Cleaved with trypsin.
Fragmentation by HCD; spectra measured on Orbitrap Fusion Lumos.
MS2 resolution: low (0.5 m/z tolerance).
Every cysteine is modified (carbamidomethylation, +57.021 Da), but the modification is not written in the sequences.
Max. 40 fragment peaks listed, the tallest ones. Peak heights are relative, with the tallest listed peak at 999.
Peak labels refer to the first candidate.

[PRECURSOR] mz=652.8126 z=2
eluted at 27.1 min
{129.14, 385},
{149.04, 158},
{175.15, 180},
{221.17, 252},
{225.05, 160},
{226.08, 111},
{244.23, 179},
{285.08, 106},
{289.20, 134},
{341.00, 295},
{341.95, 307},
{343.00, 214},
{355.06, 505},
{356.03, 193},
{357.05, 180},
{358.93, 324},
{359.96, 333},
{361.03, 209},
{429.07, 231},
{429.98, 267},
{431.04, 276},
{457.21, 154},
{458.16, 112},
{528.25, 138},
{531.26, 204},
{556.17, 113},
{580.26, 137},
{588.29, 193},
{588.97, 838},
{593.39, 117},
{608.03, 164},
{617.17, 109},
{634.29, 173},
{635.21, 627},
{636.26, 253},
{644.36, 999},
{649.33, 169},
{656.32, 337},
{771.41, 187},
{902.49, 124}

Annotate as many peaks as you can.
y2 = 244.23, y4 = 457.21, y5 = 528.25, y6 = 656.32, y7 = 771.41, y8 = 902.49, y10(2+) = 588.97, b2 = 289.20, b5 = 649.33, y1-H2O = 129.14

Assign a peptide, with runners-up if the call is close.
KCNMDQAGRPK
Estimated confidence: 0.99
Next best: nothing close